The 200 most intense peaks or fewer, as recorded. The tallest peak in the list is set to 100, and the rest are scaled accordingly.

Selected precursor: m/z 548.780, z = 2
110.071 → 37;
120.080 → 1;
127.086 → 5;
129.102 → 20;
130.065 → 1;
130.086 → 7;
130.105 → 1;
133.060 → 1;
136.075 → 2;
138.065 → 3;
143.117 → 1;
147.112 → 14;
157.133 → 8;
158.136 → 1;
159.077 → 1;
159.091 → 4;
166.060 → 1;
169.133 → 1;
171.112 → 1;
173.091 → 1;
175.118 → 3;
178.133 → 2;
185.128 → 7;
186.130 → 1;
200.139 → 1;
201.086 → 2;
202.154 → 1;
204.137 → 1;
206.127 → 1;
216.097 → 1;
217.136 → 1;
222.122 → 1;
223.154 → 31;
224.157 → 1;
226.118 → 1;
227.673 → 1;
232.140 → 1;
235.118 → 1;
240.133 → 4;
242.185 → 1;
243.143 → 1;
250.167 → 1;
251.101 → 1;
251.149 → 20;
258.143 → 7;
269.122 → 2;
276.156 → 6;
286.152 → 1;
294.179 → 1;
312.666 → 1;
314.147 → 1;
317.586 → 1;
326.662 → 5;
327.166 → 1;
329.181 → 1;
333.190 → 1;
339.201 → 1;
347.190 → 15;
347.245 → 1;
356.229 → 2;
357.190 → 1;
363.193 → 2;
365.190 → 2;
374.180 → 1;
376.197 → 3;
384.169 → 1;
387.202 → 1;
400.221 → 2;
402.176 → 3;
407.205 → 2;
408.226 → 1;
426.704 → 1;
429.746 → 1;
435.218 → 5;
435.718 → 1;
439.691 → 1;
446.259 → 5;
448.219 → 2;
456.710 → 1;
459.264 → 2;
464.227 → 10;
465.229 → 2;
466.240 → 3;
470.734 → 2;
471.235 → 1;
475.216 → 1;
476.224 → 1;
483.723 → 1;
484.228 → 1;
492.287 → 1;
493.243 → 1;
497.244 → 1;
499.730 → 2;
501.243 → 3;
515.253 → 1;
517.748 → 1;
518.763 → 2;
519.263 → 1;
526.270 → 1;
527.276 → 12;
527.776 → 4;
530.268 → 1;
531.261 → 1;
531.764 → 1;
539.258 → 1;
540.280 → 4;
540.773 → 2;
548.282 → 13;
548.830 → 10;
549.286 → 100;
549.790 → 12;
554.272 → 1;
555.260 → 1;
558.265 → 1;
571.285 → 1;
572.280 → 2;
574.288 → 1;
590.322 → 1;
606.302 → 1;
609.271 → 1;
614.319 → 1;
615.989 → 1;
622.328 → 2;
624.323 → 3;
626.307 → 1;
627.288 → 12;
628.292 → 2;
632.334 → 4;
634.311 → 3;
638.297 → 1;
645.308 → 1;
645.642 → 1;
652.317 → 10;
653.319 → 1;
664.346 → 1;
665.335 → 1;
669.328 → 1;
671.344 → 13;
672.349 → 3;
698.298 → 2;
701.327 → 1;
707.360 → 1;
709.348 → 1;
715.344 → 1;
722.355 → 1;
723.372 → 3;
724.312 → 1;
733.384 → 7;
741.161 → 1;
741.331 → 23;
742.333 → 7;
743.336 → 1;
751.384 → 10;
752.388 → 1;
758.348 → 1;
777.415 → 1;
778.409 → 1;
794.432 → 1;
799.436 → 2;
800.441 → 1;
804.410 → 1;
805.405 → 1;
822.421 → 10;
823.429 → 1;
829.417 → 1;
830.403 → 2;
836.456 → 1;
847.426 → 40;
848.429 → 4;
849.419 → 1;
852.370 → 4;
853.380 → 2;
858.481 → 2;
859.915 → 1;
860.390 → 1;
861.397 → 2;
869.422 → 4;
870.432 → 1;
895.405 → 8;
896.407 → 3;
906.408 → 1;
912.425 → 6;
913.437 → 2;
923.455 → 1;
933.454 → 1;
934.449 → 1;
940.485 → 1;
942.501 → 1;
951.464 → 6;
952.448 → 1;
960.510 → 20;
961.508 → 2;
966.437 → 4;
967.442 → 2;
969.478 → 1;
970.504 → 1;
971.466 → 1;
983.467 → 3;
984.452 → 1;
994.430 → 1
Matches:
* LAK[Carbamyl]NYGMTR [90%]
Mods: carbamylation on K3 | Formula: C46H77N15O14S | Theoretical neutral mass: 1095.5495 Da | Bond coverage: 7 of 8 | Source protein: Toll-interacting protein (TOLLIP, Q9H0E2) | Organism: Homo sapiens | Precursor neutral mass: 1095.545 Da | Order not shown by the fragments: M7-T8
Identified fragments: 136.075 = Imm-Y, 157.133 = a2, 158.136 = a2 iso1, 175.118 = y1, 185.128 = b2, 186.130 = b2 iso1, 314.147 = y5^2, 339.201 = b3-17, 356.229 = b3, 407.205 = y3, 464.227 = y4, 465.229 = y4 iso1, 483.723 = y8-17^2, 484.228 = y8-17^2 iso1, 627.288 = y5, 628.292 = y5 iso1, 741.331 = y6, 742.333 = y6 iso1, 743.336 = y6 iso2, 895.405 = y7-17, 896.407 = y7-17 iso1, 912.425 = y7, 913.437 = y7 iso1, 966.437 = y8-17, 967.442 = y8-17 iso1, 983.467 = y8

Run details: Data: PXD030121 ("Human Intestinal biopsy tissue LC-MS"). Taxonomy: Homo sapiens. The sample: material: colon biopsy tissue; clinical group: severe ulcerative colitis; treatment: none (no infliximab history). The digestion used trypsin. Acquired on Orbitrap Exploris 480 with HCD.